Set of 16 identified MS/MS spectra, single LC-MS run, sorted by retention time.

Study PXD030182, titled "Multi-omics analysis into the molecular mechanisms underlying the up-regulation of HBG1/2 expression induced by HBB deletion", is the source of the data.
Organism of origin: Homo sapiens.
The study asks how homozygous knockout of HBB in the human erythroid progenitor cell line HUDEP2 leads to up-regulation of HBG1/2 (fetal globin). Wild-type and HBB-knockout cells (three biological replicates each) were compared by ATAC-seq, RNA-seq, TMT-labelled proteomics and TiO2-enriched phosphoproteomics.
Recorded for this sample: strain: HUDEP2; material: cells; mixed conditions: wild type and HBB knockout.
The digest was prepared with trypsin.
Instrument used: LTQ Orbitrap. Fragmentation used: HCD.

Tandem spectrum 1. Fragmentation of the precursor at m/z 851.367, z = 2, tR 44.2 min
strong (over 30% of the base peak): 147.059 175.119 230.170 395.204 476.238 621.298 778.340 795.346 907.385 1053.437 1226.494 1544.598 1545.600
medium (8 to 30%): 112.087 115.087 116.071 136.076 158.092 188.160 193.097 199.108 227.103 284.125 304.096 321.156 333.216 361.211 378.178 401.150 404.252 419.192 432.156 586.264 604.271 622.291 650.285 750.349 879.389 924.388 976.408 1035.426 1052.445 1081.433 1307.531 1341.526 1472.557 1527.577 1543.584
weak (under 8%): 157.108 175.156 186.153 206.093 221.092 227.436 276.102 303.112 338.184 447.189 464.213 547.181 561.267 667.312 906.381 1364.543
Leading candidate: [+229.1629]-MDC[+71.0371]QEC[+71.0371]PEGYR [probable, 90%]
From protein: Filamin-A (FLNA, P21333) | Neutral mass: 1700.719 Da
Explained peaks:
230.170 → intact tag
476.238 → b2
175.119 → y1
395.204 → y3
1226.494 → y9
907.385 → b5
795.346 → y6
1053.437 → a6
778.340 → b4
621.298 → y5
361.211 → b1
136.076 → immonium Y
604.271 → y5-NH3
333.216 → a1
1081.433 → b6
158.092 → y1-NH3
879.389 → a5
650.285 → b3
227.103 → internal-PE
284.125 → internal-PEG
193.097 → internal-GY-CO
622.291 → a3
1341.526 → y10
750.349 → a4
924.388 → y7
401.150 → internal-EC[+71.0371]P
304.096 → internal-EC[+71.0371]
432.156 → internal-C[+71.0371]QE
112.087 → immonium R-NH3
199.108 → internal-PE-CO
378.178 → y3-NH3
1052.445 → y8
1035.426 → y8-NH3
1307.531 → b8
321.156 → y2-NH3
547.181 → internal-DC[+71.0371]QE
1364.543 → b9
447.189 → internal-PEGY
157.108 → y1-H2O
338.184 → y2
221.092 → internal-GY
303.112 → internal-C[+71.0371]Q
906.381 → y7-H2O
276.102 → internal-EC[+71.0371]-CO

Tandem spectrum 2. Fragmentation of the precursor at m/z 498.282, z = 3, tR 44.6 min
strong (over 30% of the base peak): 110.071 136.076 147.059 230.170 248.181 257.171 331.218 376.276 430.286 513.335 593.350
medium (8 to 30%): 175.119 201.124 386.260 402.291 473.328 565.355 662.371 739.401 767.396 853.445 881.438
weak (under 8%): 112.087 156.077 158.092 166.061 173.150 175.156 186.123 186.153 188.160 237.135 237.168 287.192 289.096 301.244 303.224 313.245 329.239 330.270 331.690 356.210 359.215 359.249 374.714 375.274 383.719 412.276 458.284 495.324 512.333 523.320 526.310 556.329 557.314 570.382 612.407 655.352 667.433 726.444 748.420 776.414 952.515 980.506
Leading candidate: [+229.1629]-TVYC[+71.0371]NVHK[+229.1629] [probable, 90%]
From protein: Transcription intermediary factor 1-beta (TRIM28, Q13263) | Neutral mass: 1491.824 Da
Explained peaks:
110.071 → immonium H
230.170 → intact tag
376.276 → y1
430.286 → b2
513.335 → y2
593.350 → b3
136.076 → immonium Y
257.171 → y2++
331.218 → b1
881.438 → b5
767.396 → b4
739.401 → a4
565.355 → a3
402.291 → a2
853.445 → a5
612.407 → y3
303.224 → a1
495.324 → y2-H2O
289.096 → internal-C[+71.0371]N
412.276 → b2-H2O
726.444 → y4
952.515 → a6
980.506 → b6
237.135 → internal-VH
359.249 → y1-NH3

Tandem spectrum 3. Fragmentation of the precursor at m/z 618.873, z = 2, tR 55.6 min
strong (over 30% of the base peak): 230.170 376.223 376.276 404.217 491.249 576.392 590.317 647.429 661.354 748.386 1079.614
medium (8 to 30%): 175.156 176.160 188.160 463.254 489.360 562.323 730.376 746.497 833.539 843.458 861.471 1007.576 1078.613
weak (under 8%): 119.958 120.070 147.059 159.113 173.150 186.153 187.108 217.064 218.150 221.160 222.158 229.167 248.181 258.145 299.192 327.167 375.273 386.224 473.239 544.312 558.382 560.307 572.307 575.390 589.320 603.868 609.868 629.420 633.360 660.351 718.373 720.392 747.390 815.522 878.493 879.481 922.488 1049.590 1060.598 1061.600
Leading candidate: [+229.1629]-C[+71.0371]SVASIK[+229.1629] [probable, 90%]
From protein: Eukaryotic translation initiation factor 2 subunit 2 (EIF2S2, P20042) | Neutral mass: 1235.731 Da
Explained peaks:
230.170 → intact tag
376.276 → y1
748.386 → b5
661.354 → b4
491.249 → b2
404.217 → b1
647.429 → y4
590.317 → b3
576.392 → y3
376.223 → a1
562.323 → a3
489.360 → y2
746.497 → y5
730.376 → b5-H2O
463.254 → a2
861.471 → b6
843.458 → b6-H2O
720.392 → a5
572.307 → b3-H2O
633.360 → a4
609.868 → p-H2O++
473.239 → b2-H2O
187.108 → internal-SV
629.420 → y4-H2O
558.382 → y3-H2O
258.145 → internal-SVA
815.522 → y6-H2O
159.113 → internal-SV-CO

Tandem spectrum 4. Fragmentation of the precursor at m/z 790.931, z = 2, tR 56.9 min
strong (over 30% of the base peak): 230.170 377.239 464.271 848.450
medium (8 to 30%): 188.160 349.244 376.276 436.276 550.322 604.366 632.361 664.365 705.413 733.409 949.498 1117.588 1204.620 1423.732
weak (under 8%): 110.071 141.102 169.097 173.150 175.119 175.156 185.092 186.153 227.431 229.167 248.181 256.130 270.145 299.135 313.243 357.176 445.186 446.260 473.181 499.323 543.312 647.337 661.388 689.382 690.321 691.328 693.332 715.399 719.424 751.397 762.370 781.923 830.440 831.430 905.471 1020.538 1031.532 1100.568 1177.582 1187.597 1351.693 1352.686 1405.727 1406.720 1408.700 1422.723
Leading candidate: [+229.1629]-FSPATPSNC[+71.0371]K[+229.1629] [probable, 90%]
From protein: Meiosis-specific with OB domain-containing protein (MEIOB, Q8N635) | Neutral mass: 1579.847 Da
Explained peaks:
230.170 → intact tag
848.450 → y5
377.239 → b1
464.271 → b2
349.244 → a1
1117.588 → y8
632.361 → b4
733.409 → b5
550.322 → y2
376.276 → y1
436.276 → a2
1204.620 → y9
705.413 → a5
664.365 → y3
949.498 → y6
604.366 → a4
751.397 → y4
169.097 → internal-PA
1020.538 → y7
270.145 → internal-PAT
831.430 → y5-NH3
446.260 → b2-H2O
1031.532 → b8
185.092 → internal-SP
715.399 → b5-H2O
299.135 → internal-PSN
781.923 → p-H2O++
256.130 → internal-SPA
1100.568 → y8-NH3
1187.597 → y9-NH3
357.176 → internal-SPAT
830.440 → y5-H2O
141.102 → internal-PA-CO
647.337 → y3-NH3
473.181 → internal-PSNC[+71.0371]
543.312 → b3-H2O

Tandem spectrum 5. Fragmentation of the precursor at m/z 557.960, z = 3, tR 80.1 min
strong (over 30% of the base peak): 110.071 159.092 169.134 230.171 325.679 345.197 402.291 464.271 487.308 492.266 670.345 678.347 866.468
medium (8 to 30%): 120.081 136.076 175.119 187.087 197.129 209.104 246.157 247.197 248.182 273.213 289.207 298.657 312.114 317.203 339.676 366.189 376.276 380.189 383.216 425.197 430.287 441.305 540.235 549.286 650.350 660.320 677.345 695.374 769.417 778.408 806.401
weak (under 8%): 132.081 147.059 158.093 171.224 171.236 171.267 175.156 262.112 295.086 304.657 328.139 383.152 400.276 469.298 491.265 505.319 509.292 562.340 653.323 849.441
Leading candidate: [+229.1629]-DFWQPVIC[+71.0371]HAR [probable, 90%]
From protein: Intercellular adhesion molecule 4 (ICAM4, Q14773) | Neutral mass: 1670.858 Da
Explained peaks:
492.266 → b2
159.092 → immonium W
345.197 → b1
230.171 → intact tag
866.468 → y7
110.071 → immonium H
670.345 → y5
169.134 → internal-PV-CO
678.347 → b3
464.271 → a2
175.119 → y1
650.350 → a3
806.401 → b4
197.129 → internal-PV
312.114 → internal-C[+71.0371]H
769.417 → y6
246.157 → y2
540.235 → y4-NH3
383.216 → y3
317.203 → a1
120.081 → immonium F
366.189 → y3-NH3
209.104 → internal-HA
778.408 → a4
425.197 → internal-IC[+71.0371]H
158.093 → y1-NH3
849.441 → y7-NH3
653.323 → y5-NH3
383.152 → internal-C[+71.0371]HA

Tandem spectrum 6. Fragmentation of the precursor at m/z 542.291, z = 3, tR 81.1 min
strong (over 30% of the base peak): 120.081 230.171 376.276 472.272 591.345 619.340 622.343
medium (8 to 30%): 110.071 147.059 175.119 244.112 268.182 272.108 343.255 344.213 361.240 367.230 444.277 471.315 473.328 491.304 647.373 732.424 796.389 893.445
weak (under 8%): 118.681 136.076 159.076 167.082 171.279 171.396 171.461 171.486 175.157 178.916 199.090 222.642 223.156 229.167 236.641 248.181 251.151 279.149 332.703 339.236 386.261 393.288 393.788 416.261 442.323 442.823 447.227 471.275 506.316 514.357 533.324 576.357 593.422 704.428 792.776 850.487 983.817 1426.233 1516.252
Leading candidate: [+229.1629]-NQFIPC[+71.0371]MDK[+229.1629] [probable, 90%]
From protein: Transformation/transcription domain-associated protein (TRRAP, Q9Y4A5) | Neutral mass: 1623.851 Da
Explained peaks:
472.272 → b2
120.081 → immonium F
230.171 → intact tag
619.340 → b3
376.276 → y1
591.345 → a3
622.343 → y3
244.112 → internal-PC[+71.0371]-CO
344.213 → b1
491.304 → y2
444.277 → a2
893.445 → y5
796.389 → y4
272.108 → internal-PC[+71.0371]
732.424 → b4
704.428 → a4
447.227 → y5++

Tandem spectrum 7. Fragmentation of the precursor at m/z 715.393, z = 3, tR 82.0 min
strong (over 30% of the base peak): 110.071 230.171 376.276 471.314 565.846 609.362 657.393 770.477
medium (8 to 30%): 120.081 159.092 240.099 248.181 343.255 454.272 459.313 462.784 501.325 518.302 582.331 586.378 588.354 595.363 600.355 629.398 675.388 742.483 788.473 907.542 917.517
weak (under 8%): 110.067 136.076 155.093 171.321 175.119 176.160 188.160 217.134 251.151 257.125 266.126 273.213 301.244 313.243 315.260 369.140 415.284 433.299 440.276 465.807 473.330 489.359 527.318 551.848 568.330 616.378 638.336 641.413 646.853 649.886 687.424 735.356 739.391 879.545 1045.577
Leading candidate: (tmt)-LQWLHQQELSEM(ox)K(tmt) [secure, 99%]
Bonds covered: 10 of 12 | From protein: MYND-type zinc finger-containing chromatin reader ZMYND8 (ZMYND8, Q9ULU4) | Neutral mass: 2143.157 Da
Explained peaks:
110.071 → immonium H
230.171 → intact tag
770.477 → b4
657.393 → b3
471.314 → b2
376.276 → y1
675.388 → y4-CH4SO
459.313 → y2-CH4SO
454.272 → b5++
629.398 → a3
788.473 → y5-CH4SO
343.255 → b1
518.302 → b6++
907.542 → b5
159.092 → immonium W
582.331 → b7++
588.354 → y3-CH4SO
917.517 → y6-CH4SO
742.483 → a4
266.126 → internal-HQ
646.853 → b8++
638.336 → b8-NH3++
1045.577 → y7-CH4SO
879.545 → a5
739.391 → y4
315.260 → a1
257.125 → internal-QQ
251.151 → internal-LH

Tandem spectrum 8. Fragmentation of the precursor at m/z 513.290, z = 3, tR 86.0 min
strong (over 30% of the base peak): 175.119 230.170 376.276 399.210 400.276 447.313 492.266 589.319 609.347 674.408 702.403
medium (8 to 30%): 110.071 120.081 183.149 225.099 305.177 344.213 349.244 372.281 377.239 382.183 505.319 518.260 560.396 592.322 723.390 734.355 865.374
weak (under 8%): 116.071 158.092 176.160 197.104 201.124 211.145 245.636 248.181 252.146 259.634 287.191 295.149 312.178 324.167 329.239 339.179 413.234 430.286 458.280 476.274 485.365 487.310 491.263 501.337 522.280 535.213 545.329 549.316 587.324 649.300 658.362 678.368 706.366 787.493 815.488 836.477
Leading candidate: [+229.1629]-NC[+71.0371]MTDLLAK[+229.1629] [probable, 90%]
From protein: Receptor expression-enhancing protein 5 (REEP5, Q00765) | Neutral mass: 1536.848 Da
Explained peaks:
230.170 → intact tag
376.276 → y1
447.313 → y2
865.374 → b5
518.260 → b2
560.396 → y3
344.213 → b1
649.300 → b3
430.286 → y2-NH3

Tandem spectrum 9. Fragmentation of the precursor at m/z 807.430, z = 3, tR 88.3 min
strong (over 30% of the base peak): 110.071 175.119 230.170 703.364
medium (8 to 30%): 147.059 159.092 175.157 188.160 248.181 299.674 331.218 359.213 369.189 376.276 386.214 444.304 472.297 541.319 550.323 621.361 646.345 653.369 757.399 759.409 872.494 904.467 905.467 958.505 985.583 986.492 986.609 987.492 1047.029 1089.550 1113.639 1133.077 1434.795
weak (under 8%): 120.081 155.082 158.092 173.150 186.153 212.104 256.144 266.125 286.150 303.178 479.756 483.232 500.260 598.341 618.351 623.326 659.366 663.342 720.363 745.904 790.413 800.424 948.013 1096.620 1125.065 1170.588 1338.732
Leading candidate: [+229.1629]-ELC[+71.0371]GPWPSHQLLTNQLQR [probable, 90%]
From protein: THO complex subunit 5 (THOC5, Q13769) | Neutral mass: 2419.268 Da
Explained peaks:
230.170 → intact tag
110.071 → immonium H
703.364 → b4
175.119 → y1
985.583 → y8
359.213 → b1
958.505 → a6
872.494 → y7
759.409 → y6
646.345 → b3
1113.639 → y9
331.218 → a1
472.297 → b2
444.304 → a2
1434.795 → y12
986.492 → b6
159.092 → immonium W
618.351 → a3
1170.588 → b8
155.082 → internal-GP
266.125 → internal-HQ
286.150 → y2-NH3
1096.620 → y9-NH3
800.424 → b5
158.092 → y1-NH3
303.178 → y2

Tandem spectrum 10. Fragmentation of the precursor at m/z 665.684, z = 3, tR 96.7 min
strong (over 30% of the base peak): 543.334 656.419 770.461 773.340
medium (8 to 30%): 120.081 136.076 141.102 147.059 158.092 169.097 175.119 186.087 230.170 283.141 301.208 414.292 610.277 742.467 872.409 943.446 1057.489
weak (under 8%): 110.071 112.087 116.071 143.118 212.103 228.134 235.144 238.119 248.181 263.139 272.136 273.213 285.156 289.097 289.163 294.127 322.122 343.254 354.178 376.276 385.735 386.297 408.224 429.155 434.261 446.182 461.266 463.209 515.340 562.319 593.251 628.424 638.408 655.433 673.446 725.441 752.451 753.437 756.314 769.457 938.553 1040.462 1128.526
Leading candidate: [+229.1629]-AIELNPANAVYFC[+71.0371]NR [probable, 90%]
From protein: Small glutamine-rich tetratricopeptide repeat-containing protein alpha (SGTA, O43765) | Neutral mass: 1994.030 Da
Explained peaks:
770.461 → b5
543.334 → b3
656.419 → b4
773.340 → y5
1057.489 → y8
283.141 → internal-NPA
414.292 → b2
136.076 → immonium Y
301.208 → b1
610.277 → y4
872.409 → y6
175.119 → y1
141.102 → internal-PA-CO
742.467 → a5
230.170 → intact tag
169.097 → internal-PA
943.446 → y7
158.092 → y1-NH3
120.081 → immonium F
186.087 → internal-AN
463.209 → y3
446.182 → y3-NH3
515.340 → a3
354.178 → internal-PANA
285.156 → internal-NAV
272.136 → y2-NH3
753.437 → b5-NH3
628.424 → a4
228.134 → internal-LN
386.297 → a2
273.213 → a1
593.251 → y4-NH3
1040.462 → y8-NH3
289.163 → y2
756.314 → y5-NH3
322.122 → internal-FC[+71.0371]
1128.526 → y9
294.127 → internal-FC[+71.0371]-CO
752.451 → b5-H2O
112.087 → immonium R-NH3
289.097 → internal-C[+71.0371]N
263.139 → internal-VY
212.103 → internal-NP
235.144 → internal-VY-CO
638.408 → b4-H2O
938.553 → b7

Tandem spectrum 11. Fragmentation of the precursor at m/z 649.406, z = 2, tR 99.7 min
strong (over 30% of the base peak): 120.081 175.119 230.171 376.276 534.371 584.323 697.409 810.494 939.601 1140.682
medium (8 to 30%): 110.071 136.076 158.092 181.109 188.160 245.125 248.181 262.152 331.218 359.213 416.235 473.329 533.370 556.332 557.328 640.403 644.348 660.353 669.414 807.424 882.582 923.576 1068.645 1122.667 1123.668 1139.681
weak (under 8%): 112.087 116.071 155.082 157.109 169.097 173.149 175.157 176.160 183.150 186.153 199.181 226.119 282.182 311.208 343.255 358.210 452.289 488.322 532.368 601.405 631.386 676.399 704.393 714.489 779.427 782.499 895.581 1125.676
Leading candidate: (tmt)-EGPALLLLSR [secure, 99%]
Bonds covered: 8 of 9 | From protein: Armadillo repeat-containing protein 5 (ARMC5, Q96C12) | Neutral mass: 1296.797 Da
Explained peaks:
230.171 → intact tag
697.409 → b5
810.494 → b6
175.119 → y1
939.601 → y9
584.323 → b4
359.213 → b1
923.576 → b7
331.218 → a1
245.125 → y2-NH3
416.235 → b2
158.092 → y1-NH3
669.414 → a5
640.403 → p-H2O++
882.582 → y8
262.152 → y2
556.332 → a4
112.087 → immonium R-NH3
358.210 → y3-NH3
226.119 → internal-GPA
488.322 → y4
782.499 → a6
282.182 → internal-PAL
714.489 → y6
157.109 → y1-H2O
895.581 → a7
601.405 → y5

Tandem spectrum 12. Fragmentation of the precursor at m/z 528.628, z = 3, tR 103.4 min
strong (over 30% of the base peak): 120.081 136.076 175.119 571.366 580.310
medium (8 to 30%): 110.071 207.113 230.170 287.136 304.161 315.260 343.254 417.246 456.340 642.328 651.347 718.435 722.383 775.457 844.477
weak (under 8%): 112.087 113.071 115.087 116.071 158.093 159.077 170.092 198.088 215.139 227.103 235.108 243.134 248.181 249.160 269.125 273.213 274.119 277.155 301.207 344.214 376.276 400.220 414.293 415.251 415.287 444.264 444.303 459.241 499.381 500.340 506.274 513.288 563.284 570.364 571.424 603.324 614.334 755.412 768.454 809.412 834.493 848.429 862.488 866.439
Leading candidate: (tmt)-LIDFGSAAYLER [secure, 99%]
Bonds covered: 11 of 11 | From protein: PAS domain-containing serine/threonine-protein kinase (PASK, Q96RG2) | Neutral mass: 1582.862 Da
Explained peaks:
120.081 → immonium F
571.366 → b3
136.076 → immonium Y
175.119 → y1
580.310 → y4
230.170 → intact tag
343.254 → b1
651.347 → y5
775.457 → b5
417.246 → y3
456.340 → b2
844.477 → b6-H2O
718.435 → b4
722.383 → y6
315.260 → a1
207.113 → internal-AY-CO
304.161 → y2
287.136 → y2-NH3
235.108 → internal-AY
159.077 → internal-SA
809.412 → y7
862.488 → b6
249.160 → internal-YL-CO
834.493 → a6
243.134 → internal-LE
277.155 → internal-YL
158.093 → y1-NH3
400.220 → y3-NH3
563.284 → y4-NH3
866.439 → y8
112.087 → immonium R-NH3
215.139 → internal-LE-CO
848.429 → y8-H2O

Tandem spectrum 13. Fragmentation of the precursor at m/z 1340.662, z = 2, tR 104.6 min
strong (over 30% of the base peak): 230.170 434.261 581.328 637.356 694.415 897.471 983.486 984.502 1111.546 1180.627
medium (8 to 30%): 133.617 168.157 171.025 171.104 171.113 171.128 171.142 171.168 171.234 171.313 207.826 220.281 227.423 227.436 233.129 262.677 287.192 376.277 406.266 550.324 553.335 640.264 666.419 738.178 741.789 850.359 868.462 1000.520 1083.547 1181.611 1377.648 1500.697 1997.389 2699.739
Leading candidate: [+229.1629]-GFFIC[+71.0371]DQPYEPVSPYSC[+71.0371]K[+229.1629] [probable, 90%]
From protein: Bifunctional glutamate/proline--tRNA ligase (EPRS1, P07814) | Neutral mass: 2679.309 Da
Explained peaks:
983.486 → b6
581.328 → b3
897.471 → y5
984.502 → y6
230.170 → intact tag
637.356 → y3
1111.546 → b7
694.415 → b4
1180.627 → y8
434.261 → b2
550.324 → y2
553.335 → a3
287.192 → b1
406.266 → a2
868.462 → b5
1083.547 → a7
376.277 → y1
666.419 → a4
1500.697 → b10

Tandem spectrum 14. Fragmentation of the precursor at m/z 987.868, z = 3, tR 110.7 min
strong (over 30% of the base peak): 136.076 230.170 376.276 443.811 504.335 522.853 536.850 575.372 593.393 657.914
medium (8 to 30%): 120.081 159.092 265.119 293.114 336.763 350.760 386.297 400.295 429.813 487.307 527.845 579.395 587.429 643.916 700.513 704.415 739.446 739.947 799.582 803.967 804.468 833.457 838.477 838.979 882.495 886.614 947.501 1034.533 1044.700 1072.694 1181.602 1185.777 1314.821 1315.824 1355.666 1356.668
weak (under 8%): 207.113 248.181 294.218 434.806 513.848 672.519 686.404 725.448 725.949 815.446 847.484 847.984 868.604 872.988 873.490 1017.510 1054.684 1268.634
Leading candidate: (tmt)-K(tmt)IVSWLEYESSFSNEEAQK(tmt) [secure, 99%]
Bonds covered: 18 of 18 | From protein: Peptidyl-prolyl cis-trans isomerase FKBP4 (FKBP4, Q02790) | Neutral mass: 2960.582 Da
Explained peaks:
657.914 → b7++
230.170 → intact tag
536.850 → b5++
376.276 → y1
443.811 → b4++
593.393 → b6++
575.372 → y3
504.335 → y2
136.076 → immonium Y
704.415 → y4
400.295 → b3++
120.081 → immonium F
1034.533 → y7
804.468 → b9++ M+1
587.429 → b1
886.614 → b4
739.947 → b8++ M+1
799.582 → b3
739.446 → b8++
700.513 → b2
803.967 → b9++
1315.824 → b7 M+1
1314.821 → b7
833.457 → y5
159.092 → immonium W
350.760 → b2++
1072.694 → b5
947.501 → y6
1185.777 → b6
1044.700 → a5
838.979 → b10-H2O++ M+1
265.119 → internal-EY-CO
293.114 → internal-EY
527.845 → b5-H2O++
1181.602 → y8
1356.668 → y10 M+1
487.307 → y2-NH3
838.477 → b10-H2O++
1355.666 → y10
847.984 → b10++ M+1
294.218 → b1++
1268.634 → y9
434.806 → b4-H2O++
847.484 → b10++
868.604 → b4-H2O
815.446 → y5-H2O
686.404 → y4-H2O
1054.684 → b5-H2O
672.519 → a2
1017.510 → y7-NH3

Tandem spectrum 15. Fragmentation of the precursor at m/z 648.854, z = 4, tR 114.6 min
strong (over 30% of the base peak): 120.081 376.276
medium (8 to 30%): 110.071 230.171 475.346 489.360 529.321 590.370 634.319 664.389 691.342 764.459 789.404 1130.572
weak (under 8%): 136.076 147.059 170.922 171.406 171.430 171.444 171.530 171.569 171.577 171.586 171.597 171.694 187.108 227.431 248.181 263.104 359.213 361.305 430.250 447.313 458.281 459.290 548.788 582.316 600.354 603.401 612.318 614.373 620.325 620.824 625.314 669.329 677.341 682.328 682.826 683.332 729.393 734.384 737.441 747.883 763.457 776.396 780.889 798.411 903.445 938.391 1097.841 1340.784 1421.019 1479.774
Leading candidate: [+229.1629]-EAVAEC[+71.0371]LNHNLTIFFDVK[+229.1629] [probable, 90%]
From protein: Glycerophosphodiester phosphodiesterase 1 (GDE1, Q9NZC3) | Neutral mass: 2591.387 Da
Explained peaks:
120.081 → immonium F
376.276 → y1
230.171 → intact tag
110.071 → immonium H
475.346 → y2
691.342 → b10++
789.404 → b12-H2O++
590.370 → y3
1130.572 → b8
634.319 → b9++
529.321 → b3
359.213 → b1
737.441 → y4
903.445 → b6
747.883 → b11++
683.332 → b10-NH3++ M+1
682.826 → b10-NH3++
729.393 → b5
600.354 → b4
798.411 → b12++
625.314 → b9-H2O++
263.104 → internal-FD
430.250 → b2

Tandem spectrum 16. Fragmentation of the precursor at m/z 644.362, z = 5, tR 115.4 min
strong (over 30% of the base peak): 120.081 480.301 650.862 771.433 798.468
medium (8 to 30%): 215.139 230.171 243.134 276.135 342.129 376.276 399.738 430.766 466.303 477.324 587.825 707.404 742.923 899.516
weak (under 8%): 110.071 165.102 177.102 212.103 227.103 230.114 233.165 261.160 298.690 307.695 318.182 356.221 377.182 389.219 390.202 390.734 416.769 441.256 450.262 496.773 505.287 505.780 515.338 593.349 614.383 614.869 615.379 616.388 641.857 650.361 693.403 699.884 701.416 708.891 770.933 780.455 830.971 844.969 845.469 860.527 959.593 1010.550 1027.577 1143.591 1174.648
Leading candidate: (tmt)-GK(tmt)SEVPEDLAGFIELFQTPSHTK(tmt) [secure, 99%]
Bonds covered: 17 of 22 | From protein: Proliferation marker protein Ki-67 (MKI67, P46013) | Neutral mass: 3216.774 Da
Explained peaks:
650.862 → b8++
120.081 → immonium F
798.468 → y5
771.433 → b11++
480.301 → b5++
707.404 → b9++
430.766 → b4++
477.324 → y2
742.923 → b10++
243.134 → internal-IE
342.129 → internal-PED
376.276 → y1
276.135 → internal-FQ
399.738 → y5++
899.516 → y6
587.825 → y8++
230.171 → intact tag
215.139 → internal-IE-CO
593.349 → b7++
233.165 → internal-FI-CO
450.262 → y6++
614.383 → y3
959.593 → b5
708.891 → y10++
307.695 → y3++
110.071 → immonium H
701.416 → y4
860.527 → b4
505.780 → y7-NH3++
641.857 → b8-H2O++
845.469 → b12++ M+1
261.160 → internal-FI
298.690 → y3-H2O++
505.287 → y7-H2O++
212.103 → internal-QT-H2O
844.969 → b12++
780.455 → y5-H2O
389.219 → internal-LFQ
699.884 → y10-H2O++
1174.648 → y8
390.202 → internal-FIE
1027.577 → y7
390.734 → y5-H2O++
377.182 → internal-FQT
230.114 → internal-QT
441.256 → y6-H2O++
1010.550 → y7-NH3
356.221 → internal-IEL
227.103 → internal-PE
318.182 → internal-GFI